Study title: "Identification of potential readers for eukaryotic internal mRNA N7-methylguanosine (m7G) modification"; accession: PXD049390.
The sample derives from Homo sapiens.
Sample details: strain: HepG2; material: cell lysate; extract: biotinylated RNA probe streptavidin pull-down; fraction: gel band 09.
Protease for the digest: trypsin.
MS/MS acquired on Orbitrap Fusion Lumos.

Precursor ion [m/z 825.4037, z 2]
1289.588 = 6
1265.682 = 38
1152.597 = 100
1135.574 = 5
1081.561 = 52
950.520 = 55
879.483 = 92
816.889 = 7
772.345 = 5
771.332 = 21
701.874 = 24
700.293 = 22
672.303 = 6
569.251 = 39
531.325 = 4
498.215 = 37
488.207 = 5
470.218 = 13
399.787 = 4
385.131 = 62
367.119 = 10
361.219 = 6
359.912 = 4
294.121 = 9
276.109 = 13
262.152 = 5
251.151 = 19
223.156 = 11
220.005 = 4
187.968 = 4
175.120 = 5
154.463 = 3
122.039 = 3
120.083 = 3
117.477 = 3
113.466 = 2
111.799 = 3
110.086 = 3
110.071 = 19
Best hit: SC[Carbamidomethyl]HLAMAPNHAVVSR
Match confidence: 99%
Mods: carbamidomethylation on C2
Error: +0.1 ppm
Explained intensity: 91%
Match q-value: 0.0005
Source protein: Lactotransferrin (LTF, P02788)
Fragment assignments: y11 (1152.60), y8 (879.48), b3 (385.13), y9 (950.52), y10 (1081.56), b5 (569.25), y12 (1265.68), b4 (498.22), y13^2+ (701.87), b6 (700.29), b7 (771.33), imm(H) (110.07), internal-HL (251.15), a4 (470.22), internal-HL-CO (223.16), b3-H2O (367.12), precursor-NH3^2+ (816.89), y3 (361.22), a6 (672.30), b12 (1289.59), y11-NH3 (1135.57), y2 (262.15), y1 (175.12), y5 (531.33)